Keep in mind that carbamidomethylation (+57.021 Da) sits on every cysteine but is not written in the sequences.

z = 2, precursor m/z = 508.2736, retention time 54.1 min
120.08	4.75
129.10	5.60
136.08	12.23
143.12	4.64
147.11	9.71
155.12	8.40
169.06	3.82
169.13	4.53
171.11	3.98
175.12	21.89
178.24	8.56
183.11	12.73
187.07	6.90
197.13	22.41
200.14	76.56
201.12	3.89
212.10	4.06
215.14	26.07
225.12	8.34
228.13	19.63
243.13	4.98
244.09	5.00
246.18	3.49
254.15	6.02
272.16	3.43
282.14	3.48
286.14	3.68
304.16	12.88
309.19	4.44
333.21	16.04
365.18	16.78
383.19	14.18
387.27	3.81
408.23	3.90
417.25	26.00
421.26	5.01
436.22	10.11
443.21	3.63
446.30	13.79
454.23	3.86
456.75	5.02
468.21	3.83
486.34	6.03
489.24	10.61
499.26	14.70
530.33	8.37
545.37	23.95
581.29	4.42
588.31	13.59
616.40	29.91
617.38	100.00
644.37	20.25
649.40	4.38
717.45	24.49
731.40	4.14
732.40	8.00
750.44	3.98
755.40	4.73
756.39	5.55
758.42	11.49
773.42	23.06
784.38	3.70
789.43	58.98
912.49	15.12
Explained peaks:
y(1) +R 175.12
y(2) +E 304.16
y(3) +L 417.25
y(4) +I 530.33
y(5) +N 644.37
y(6) +E 773.42
b(2) +EL 243.13
y(6)-H2O 755.40
y(6)-NH3 756.39
b(2)-H2O 225.12
b(4)-H2O 468.21
b(5)-H2O 581.29
a(2) 215.14
Suggested sequence: ELENILER - 99%
Bonds covered: 6 of 7; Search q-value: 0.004; Measured neutral mass: 1014.533 Da
Likely also present: EGLTAVISVK, charge 2, m/z 508.80; its peaks: y(1) 147.11, b(2) 187.07, y(2) 246.18, y(3) 333.21, y(4) 446.30, y(5) 545.37, y(6) 616.40, y(7) 717.45

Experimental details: Taxonomy: Moorella thermoacetica ATCC 39073. The sample: strain: ATCC 39073. Protease used: trypsin. Spectra from Orbitrap Fusion Lumos, fragmentation method HCD.